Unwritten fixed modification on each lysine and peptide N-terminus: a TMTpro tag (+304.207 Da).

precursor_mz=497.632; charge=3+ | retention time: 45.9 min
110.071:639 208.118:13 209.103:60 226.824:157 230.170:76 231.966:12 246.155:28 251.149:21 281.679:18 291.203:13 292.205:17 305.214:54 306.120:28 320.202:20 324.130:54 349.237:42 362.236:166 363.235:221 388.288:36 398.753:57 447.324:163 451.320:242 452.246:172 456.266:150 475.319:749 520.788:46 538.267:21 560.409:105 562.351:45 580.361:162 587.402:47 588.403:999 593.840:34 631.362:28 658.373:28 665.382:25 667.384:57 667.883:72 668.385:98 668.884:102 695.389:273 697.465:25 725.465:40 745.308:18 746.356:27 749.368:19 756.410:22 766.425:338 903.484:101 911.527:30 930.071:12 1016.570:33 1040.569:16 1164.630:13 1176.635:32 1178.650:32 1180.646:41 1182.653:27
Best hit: GIIHADEK [near certain]
Modified residues: only the fixed ones
Elemental formula: C54[13C]14H113N13[15N]4O19
Theoretical neutral mass: 1489.8750 Da
Explained intensity: 81%
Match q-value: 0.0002
Observed mass: 1489.874 Da
Order taken from the database: none
What each peak is: 110.071 = immonium H, 209.103 = int. HA, 251.149 = int. IH, 281.679 = y2-H2O 2+, 305.214 = whole tag, 324.130 = int. HAD, 362.236 = b1, 363.235 = b4 2+, 398.753 = b5 2+, 447.324 = a2, 451.320 = y1, 452.246 = y5 2+, 456.266 = b6 2+, 475.319 = b2, 520.788 = b7 2+, 560.409 = a3, 562.351 = y2-H2O, 580.361 = y2, 588.403 = b3, 695.389 = y3, 697.465 = a4, 725.465 = b4, 766.425 = y4, 903.484 = y5, 911.527 = b6, 1016.570 = y6, 1040.569 = b7

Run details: Peptides were generated by digestion with trypsin. These spectra were measured on Orbitrap Fusion Lumos.